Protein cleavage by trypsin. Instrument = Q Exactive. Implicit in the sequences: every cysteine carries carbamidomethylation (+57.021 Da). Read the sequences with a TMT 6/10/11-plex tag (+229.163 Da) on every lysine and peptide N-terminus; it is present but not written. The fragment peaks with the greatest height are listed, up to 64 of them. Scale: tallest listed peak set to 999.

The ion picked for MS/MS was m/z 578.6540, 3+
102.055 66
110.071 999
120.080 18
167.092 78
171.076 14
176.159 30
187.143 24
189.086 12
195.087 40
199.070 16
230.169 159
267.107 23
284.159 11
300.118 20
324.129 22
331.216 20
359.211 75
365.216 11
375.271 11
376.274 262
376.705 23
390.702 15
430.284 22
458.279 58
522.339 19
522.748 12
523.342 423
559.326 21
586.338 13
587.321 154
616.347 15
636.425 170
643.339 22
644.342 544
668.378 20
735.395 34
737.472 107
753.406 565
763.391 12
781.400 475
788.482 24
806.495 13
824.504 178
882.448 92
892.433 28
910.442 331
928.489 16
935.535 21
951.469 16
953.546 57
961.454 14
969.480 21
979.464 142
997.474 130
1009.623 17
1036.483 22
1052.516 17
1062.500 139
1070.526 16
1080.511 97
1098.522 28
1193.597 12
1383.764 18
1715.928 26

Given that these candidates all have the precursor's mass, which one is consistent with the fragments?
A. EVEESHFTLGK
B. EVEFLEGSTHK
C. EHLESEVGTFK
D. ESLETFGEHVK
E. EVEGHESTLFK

E, sequence EVEGHESTLFK. Ion matches (b and y): 4 for A, 4 for B, 3 for C, 3 for D and 14 for E.

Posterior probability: 0.99
Assigned peaks:
110.071 → Imm-H
753.406 → a5
644.342 → b4
781.400 → b5
523.342 → y2
910.442 → b6
376.274 → y1
824.504 → y5
636.425 → y3
230.169 → intact tag
587.321 → b3
979.464 → b7-H2O
997.474 → b7
737.472 → y4
1080.511 → b8-H2O
882.448 → a6
167.092 → internal GH-CO
359.211 → b1
102.055 → Imm-E
458.279 → b2
953.546 → y6
195.087 → internal GH
892.433 → b6-H2O
1098.522 → b8
267.107 → internal HE
430.284 → a2
324.129 → internal EGH
969.480 → a7
559.326 → a3
935.535 → y6-H2O
331.216 → a1
120.080 → Imm-F
1070.526 → a8
616.347 → a4
171.076 → internal ST-H2O
806.495 → y5-H2O
189.086 → internal ST
763.391 → b5-H2O
1193.597 → b9-H2O